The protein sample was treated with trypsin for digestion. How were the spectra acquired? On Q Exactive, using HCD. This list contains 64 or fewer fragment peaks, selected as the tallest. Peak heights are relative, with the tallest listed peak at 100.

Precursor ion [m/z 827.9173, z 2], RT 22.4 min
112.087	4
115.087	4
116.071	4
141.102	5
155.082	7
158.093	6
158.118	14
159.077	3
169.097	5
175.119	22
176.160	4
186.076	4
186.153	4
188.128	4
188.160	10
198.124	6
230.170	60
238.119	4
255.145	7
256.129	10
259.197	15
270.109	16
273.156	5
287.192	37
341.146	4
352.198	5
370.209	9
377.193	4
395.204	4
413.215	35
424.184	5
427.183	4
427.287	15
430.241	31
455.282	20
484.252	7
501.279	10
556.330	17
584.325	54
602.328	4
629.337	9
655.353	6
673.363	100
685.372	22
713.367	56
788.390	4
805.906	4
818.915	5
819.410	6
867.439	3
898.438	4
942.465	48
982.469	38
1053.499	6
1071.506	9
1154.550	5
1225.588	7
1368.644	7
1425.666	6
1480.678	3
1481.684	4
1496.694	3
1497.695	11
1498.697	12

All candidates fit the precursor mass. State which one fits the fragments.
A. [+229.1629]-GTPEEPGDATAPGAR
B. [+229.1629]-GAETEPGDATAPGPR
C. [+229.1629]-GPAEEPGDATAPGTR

Result: C, [+229.1629]-GPAEEPGDATAPGTR.

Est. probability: 99%
Fragment ions: {"y7": 673.363, "tag ion": 230.170, "b5": 713.367, "b4": 584.325, "y10": 942.465, "b8": 982.469, "b1": 287.192, "y4-NH3": 413.215, "y4": 430.241, "y1": 175.119, "a5": 685.372, "b3": 455.282, "a4": 556.330, "PGD internal": 270.109, "a3": 427.287, "a1": 259.197, "y5": 501.279, "PGT internal": 256.129, "y11": 1071.506, "PG internal": 155.082, "y5-NH3": 484.252, "b11": 1225.588, "y14": 1368.644, "b9": 1053.499, "parent-NH3++": 819.410, "y1-NH3": 158.093, "y7-H2O": 655.353, "parent-H2O++": 818.915, "PA internal": 169.097, "PA-CO internal": 141.102, "b10": 1154.550, "R-NH3 immonium": 112.087, "PGDA internal": 341.146, "PGT-H2O internal": 238.119, "PAEE internal": 427.183, "y6": 602.328, "y8": 788.390, "b7": 867.439, "GT internal": 159.077}